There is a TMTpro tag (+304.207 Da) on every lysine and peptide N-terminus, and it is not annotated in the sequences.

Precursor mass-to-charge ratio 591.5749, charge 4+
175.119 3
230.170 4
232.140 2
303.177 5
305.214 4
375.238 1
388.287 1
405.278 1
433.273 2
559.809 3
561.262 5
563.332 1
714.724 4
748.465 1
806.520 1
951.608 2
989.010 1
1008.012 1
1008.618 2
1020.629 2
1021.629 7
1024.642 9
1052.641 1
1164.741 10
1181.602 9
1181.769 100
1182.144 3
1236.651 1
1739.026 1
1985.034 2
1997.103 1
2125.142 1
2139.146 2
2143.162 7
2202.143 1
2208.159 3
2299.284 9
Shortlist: {"QM[Oxidation]KDKQDEEQR": "90%"}
Modified residues: oxidation on M2; Intensity explained: 13%; Protein match: Calreticulin (Calr, P14211); Residues: 356-366; Residues whose order the peaks leave open: M2-D4, K5-Q6
Annotation:
303.18  y2
561.26  y4
305.21  tag ion
175.12  y1
1182.14  parent++
433.27  b1
1236.65  y7
1739.03  b7-CH4SO
405.28  a1
1997.10  b9-CH4SO
563.33  b6+++

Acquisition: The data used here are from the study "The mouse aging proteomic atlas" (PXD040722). In terms of species, the sample is from Mus musculus. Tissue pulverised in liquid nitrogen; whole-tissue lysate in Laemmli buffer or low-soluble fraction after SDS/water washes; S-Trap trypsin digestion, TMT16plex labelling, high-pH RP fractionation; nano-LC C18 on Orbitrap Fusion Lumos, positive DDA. Sample conditions: strain: C57BL/6J; genotype: wild type; mixed in run: ages 6, 15, 24 and 30 months. Proteins were cut into peptides with trypsin. Measurements were performed with Orbitrap Fusion Lumos as the instrument.